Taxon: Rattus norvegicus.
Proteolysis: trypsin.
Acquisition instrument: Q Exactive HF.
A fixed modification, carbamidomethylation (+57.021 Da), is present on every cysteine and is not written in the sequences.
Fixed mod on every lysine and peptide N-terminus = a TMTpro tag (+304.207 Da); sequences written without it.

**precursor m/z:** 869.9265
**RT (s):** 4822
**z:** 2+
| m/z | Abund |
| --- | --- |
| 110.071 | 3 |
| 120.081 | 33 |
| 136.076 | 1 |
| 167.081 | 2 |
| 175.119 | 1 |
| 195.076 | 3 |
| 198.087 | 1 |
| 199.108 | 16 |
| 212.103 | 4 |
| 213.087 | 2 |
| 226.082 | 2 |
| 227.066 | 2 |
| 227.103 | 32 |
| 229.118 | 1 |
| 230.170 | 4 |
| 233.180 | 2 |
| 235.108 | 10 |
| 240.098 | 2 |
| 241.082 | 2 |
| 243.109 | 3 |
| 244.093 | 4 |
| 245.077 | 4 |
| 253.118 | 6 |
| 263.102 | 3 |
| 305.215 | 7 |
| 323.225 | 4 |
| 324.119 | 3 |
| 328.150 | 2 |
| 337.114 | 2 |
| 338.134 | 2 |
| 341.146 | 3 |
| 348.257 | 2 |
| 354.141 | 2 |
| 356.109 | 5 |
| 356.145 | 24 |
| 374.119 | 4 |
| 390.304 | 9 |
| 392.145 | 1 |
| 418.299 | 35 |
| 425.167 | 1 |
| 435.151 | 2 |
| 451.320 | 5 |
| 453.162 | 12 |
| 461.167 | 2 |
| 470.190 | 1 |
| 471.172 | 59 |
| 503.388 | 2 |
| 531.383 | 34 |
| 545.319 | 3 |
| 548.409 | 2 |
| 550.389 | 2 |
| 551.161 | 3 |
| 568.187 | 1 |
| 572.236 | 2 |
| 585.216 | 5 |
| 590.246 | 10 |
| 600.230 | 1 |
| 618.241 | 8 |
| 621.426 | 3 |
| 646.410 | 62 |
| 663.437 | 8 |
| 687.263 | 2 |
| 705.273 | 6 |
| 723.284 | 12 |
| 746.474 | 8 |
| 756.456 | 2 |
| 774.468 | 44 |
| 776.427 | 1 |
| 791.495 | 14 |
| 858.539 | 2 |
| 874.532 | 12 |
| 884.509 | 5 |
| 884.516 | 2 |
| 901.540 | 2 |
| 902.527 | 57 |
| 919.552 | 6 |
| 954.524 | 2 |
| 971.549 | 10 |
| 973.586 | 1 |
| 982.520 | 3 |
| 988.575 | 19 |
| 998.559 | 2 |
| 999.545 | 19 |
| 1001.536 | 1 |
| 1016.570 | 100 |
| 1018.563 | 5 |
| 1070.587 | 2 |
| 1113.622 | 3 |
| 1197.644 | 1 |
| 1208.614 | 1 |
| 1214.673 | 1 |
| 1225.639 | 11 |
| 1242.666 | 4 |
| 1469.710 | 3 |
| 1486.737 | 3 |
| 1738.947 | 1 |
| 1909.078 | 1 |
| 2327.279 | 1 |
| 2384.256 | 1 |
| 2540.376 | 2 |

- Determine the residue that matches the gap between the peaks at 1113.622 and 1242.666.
  The gap equals 129.044 and corresponds to glutamate (E), which has a residue mass of 129.043.

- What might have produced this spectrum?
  {"LLDQQNPEEDFS": 0.99}

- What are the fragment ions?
  * 1016.570 = b6
* 646.410 = b3
* 471.172 = internal-PEED
* 902.527 = b5
* 774.468 = b4
* 418.299 = b1
* 531.383 = b2
* 120.081 = imm. F
* 227.103 = internal-PE
* 356.145 = internal-PEE
* 988.575 = a6
* 999.545 = b6-17
* 199.108 = internal-PE-28
* 723.284 = y6
* 874.532 = a5
* 1225.639 = b8-17
* 235.108 = y2-18
* 390.304 = a1
* 746.474 = a4
* 618.241 = internal-PEEDF
* 305.215 = whole tag
* 705.273 = y6-18
* 253.118 = y2
* 356.109 = internal-EED-18
* 212.103 = internal-NP
* 244.093 = internal-DQ
* 245.077 = internal-ED
* 1242.666 = b8
* 374.119 = internal-EED
* 341.146 = internal-NPE
* 1113.622 = b7
* 263.102 = internal-DF
* 243.109 = internal-QN
* 1486.737 = b10
* 1469.710 = b10-17
* 338.134 = internal-PEE-18
* 503.388 = a2
* 227.066 = internal-ED-18
* 884.516 = b5-18
* 998.559 = b6-18
* 756.456 = b4-18
* 1214.673 = a8
* 229.118 = internal-LD
* 392.145 = internal-EDF
* 470.190 = internal-NPEE

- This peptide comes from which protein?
  Adapter molecule crk (Crk, Q63768), residues 293 to 304.